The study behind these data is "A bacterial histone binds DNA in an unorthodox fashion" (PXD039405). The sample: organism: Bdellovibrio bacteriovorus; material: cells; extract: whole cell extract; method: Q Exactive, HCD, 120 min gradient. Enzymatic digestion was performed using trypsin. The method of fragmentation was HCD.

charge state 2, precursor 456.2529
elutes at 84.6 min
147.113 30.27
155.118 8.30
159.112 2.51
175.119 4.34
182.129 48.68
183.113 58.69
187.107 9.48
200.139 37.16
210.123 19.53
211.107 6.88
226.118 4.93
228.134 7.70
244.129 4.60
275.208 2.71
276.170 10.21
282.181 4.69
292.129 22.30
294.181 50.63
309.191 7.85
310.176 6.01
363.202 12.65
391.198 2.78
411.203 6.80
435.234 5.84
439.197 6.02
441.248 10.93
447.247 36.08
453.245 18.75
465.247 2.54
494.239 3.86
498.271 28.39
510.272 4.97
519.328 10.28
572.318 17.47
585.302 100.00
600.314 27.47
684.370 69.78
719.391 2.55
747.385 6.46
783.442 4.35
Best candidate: QVVSGFFK
Chance of being right: 0.99
Runners-up: none
PTMs: none
Molecular formula: C44H66N10O11
Theoretical neutral mass: 910.4913 Da
Precursor mass error: -0.0 ppm
Bonds covered: 7 of 7
Order not shown by the fragments: none
Ion assignments:
  147.113 y1
  294.181 y2
  441.248 y3
  498.271 y4
  585.302 y5
  684.370 y6
  783.442 y7
  228.134 b2
  276.170 y2-H2O
  210.123 b2-H2O
  211.107 b2-NH3
  309.191 b3-H2O
  310.176 b3-NH3
  453.245 b5-H2O
  600.314 b6-H2O
  747.385 b7-H2O
  200.139 a2
  447.247 parent-H2O++
  159.112 int(VS-CO)
  187.107 int(VS)
  226.118 int(VSG-H2O)
  244.129 int(VSG)
  292.129 int(SGF)
  391.198 int(VSGF)
  439.197 int(SGFF)